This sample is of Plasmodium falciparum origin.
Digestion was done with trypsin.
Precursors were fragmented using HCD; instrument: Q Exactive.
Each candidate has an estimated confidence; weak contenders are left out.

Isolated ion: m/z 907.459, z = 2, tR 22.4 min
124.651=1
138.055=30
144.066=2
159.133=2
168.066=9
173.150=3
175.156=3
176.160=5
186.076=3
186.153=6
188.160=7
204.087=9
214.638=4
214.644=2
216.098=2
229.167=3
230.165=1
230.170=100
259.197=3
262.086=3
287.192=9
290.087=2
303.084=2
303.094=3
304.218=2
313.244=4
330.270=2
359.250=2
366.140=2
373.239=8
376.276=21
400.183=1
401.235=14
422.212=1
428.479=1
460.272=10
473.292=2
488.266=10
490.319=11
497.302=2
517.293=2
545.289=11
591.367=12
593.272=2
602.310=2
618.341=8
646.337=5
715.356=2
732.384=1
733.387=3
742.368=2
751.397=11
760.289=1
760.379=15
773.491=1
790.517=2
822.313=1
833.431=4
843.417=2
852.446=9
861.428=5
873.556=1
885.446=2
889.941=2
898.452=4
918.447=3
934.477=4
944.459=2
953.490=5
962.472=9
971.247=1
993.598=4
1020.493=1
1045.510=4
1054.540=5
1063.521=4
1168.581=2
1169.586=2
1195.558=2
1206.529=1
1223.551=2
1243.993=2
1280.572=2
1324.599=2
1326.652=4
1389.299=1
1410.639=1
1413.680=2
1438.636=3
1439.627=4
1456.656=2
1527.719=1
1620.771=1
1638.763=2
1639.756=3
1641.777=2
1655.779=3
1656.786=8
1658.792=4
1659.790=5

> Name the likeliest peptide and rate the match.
{"[+229.1629]-GNSGTNTTTC[+57.0215]TNK[+229.1629]": 0.99}

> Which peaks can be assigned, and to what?
* 216.10 = int TN
* 230.17 = tag ion
* 259.20 = a1
* 262.09 = int TC[+57.0215]
* 287.19 = b1
* 359.25 = y1-NH3
* 373.24 = a2
* 376.28 = y1
* 401.24 = b2
* 460.27 = a3
* 473.29 = y2-NH3
* 488.27 = b3
* 490.32 = y2
* 517.29 = a4
* 545.29 = b4
* 591.37 = y3
* 618.34 = a5
* 646.34 = b5
* 732.38 = a6
* 733.39 = y4-H2O
* 742.37 = b6-H2O
* 751.40 = y4
* 760.38 = b6
* 833.43 = a7
* 843.42 = b7-H2O
* 852.45 = y5
* 861.43 = b7
* 898.45 = precursor-H2O(2+)
* 934.48 = a8
* 944.46 = b8-H2O
* 953.49 = y6
* 962.47 = b8
* 1045.51 = b9-H2O
* 1054.54 = y7
* 1063.52 = b9
* 1168.58 = y8
* 1169.59 = y8 isotope
* 1195.56 = a10
* 1206.53 = b10-NH3
* 1223.55 = b10
* 1324.60 = b11
* 1326.65 = y10
* 1410.64 = a12
* 1413.68 = y11
* 1438.64 = b12
* 1439.63 = b12 isotope
* 1527.72 = y12

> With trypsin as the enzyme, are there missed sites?
None were missed.

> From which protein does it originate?
Translation elongation factor 1 beta (EF-1b, Q9NI00), residues 84 to 96.

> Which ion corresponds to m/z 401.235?
What appears at m/z 401.235 is b2, namely the first 2 residues (GN), charge 1+.